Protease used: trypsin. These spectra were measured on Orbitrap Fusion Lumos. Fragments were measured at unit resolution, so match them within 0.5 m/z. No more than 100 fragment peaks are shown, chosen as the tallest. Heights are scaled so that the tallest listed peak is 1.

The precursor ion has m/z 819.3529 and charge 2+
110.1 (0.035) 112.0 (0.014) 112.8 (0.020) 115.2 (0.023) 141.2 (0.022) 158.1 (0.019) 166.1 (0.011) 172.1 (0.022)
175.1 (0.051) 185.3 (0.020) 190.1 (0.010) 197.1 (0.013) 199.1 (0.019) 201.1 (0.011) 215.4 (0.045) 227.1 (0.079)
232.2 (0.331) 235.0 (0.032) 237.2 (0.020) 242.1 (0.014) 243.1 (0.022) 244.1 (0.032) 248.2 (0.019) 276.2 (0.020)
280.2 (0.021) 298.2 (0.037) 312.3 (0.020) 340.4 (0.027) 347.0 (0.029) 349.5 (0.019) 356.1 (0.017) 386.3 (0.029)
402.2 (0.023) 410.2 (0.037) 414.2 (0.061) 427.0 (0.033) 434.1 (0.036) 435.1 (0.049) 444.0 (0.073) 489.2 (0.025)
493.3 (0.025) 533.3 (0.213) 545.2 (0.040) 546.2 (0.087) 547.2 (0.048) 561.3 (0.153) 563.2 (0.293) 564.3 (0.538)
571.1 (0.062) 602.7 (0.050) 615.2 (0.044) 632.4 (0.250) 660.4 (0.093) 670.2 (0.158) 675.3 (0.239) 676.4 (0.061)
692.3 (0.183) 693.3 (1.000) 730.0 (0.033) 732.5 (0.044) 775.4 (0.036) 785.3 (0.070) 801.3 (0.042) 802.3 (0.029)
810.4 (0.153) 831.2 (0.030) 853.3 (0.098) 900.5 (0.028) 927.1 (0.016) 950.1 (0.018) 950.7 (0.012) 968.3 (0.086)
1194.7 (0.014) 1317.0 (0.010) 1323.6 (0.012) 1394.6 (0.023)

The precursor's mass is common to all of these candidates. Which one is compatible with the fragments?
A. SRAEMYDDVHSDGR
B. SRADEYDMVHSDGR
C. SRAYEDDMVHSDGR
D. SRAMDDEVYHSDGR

Option A: SRAEMYDDVHSDGR. Count the b and y ions that match: 19 for A, 14 for B, 14 for C and 13 for D.

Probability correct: 99%
Matched peaks: [(110.1, "immonium H"), (175.1, "y1"), (227.1, "b2-NH3"), (232.2, "y2"), (244.1, "b2"), (298.2, "b3-NH3"), (347.0, "y3"), (427.0, "b4-NH3"), (434.1, "y4"), (444.0, "b4"), (571.1, "y5"), (670.2, "y6"), (785.3, "y7"), (810.4, "precursor-H2O²⁺"), (853.3, "b7"), (900.5, "y8"), (968.3, "b8"), (1394.6, "y12")]